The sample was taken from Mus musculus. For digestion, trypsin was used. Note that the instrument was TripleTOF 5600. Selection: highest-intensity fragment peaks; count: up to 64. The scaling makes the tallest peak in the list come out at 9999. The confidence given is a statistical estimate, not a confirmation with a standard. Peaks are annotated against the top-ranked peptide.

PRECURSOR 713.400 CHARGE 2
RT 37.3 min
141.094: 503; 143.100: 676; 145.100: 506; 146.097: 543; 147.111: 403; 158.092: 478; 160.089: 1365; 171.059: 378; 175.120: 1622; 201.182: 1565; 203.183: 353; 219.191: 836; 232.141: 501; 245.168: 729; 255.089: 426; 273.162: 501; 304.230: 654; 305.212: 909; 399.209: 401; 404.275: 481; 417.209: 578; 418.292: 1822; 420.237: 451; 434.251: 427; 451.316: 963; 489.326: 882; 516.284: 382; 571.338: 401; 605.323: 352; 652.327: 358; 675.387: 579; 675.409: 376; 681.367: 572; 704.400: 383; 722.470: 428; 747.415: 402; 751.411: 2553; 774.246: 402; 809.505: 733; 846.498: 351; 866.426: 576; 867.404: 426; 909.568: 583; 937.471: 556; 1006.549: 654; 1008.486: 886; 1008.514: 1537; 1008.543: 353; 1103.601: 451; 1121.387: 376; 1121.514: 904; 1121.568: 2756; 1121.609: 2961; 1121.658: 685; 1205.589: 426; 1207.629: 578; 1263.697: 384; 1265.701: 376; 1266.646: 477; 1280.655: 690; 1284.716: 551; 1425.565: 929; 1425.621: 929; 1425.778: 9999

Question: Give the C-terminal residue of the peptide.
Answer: R, that is, arginine.

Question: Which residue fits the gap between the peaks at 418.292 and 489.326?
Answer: For a gap of 71.034, the match is alanine (A), with residue mass 71.037.

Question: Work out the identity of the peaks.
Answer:
  175.120 y1
  751.411 y7
  866.426 y8
  937.471 y9
  1008.514 y10
  418.292 b1
  489.326 b2
  675.387 b4
  158.092 y1-NH3
  704.400 precursor-H2O^2
  305.212 cleaved tag

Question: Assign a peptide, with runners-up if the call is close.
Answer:
#1 [iTRAQ8plex]-LAADAGTFLSR (confidence 99%)